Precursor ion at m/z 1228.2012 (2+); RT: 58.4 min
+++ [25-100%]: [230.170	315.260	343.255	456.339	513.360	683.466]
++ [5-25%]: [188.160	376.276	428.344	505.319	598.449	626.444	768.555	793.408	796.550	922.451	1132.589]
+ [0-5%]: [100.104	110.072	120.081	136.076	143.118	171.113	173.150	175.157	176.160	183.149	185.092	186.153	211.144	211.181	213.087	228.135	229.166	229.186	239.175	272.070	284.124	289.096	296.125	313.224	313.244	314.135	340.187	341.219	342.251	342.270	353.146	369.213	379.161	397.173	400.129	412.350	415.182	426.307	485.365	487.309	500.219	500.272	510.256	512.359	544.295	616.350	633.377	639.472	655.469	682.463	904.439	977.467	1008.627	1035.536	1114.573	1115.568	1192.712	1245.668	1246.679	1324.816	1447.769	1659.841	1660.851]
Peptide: (+229.16)-IIGLGLPDTTIPIEC(+57.02)QEK(+229.16) (very high, 99%)
Mods: a TMT 6/10/11-plex tag on the N-terminus, carbamidomethylation on C15 and a TMT 6/10/11-plex tag on K18
Formula: C104[13C]8H189N23[15N]2O33S
Precursor error: +2.8 ppm
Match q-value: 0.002
Source protein: Titin (Ttn, A2ASS6)
Protein positions: 19276-19293
Measured neutral mass: 2454.388 Da
Residues the ladder does not order: P7-D8
Peak annotations: 143.118 = int(IG-CO); 171.113 = int(IG); 183.149 = int(LP-CO); 185.092 = int(PD-CO); 211.144 = int(LP); 213.087 = int(PD); 228.135 = int(GLG); 230.170 = tag ion; 289.096 = int(C(+57.02)Q); 296.125 = int(PDT-H2O); 314.135 = int(PDT); 315.260 = a1; 340.187 = int(PIE); 341.219 = int(IGLG); 343.255 = b1; 376.276 = y1; 415.182 = int(PDTT); 428.344 = a2; 456.339 = b2; 485.365 = a3; 487.309 = y2-H2O; 500.219 = int(PIEC(+57.02)); 505.319 = y2; 513.360 = b3; 598.449 = a4; 616.350 = y3-NH3; 626.444 = b4; 633.377 = y3; 655.469 = a5; 683.466 = b5; 768.555 = a6; 793.408 = y4; 796.550 = b6; 904.439 = y5-H2O; 922.451 = y5; 1008.627 = b8; 1035.536 = y6; 1114.573 = y7-H2O; 1115.568 = y7-NH3; 1132.589 = y7; 1192.712 = b10-H2O; 1245.668 = y8; 1246.679 = y8 M+1; 1447.769 = y10; 1659.841 = y12; 1660.851 = y12 M+1

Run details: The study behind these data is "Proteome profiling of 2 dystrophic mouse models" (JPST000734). This one is from Mus musculus. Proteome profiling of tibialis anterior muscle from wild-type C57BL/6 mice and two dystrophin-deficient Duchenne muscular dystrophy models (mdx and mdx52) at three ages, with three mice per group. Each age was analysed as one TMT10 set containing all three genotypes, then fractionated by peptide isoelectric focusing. Digestion enzyme: trypsin. MS2 spectra: HCD, acquired on Q Exactive.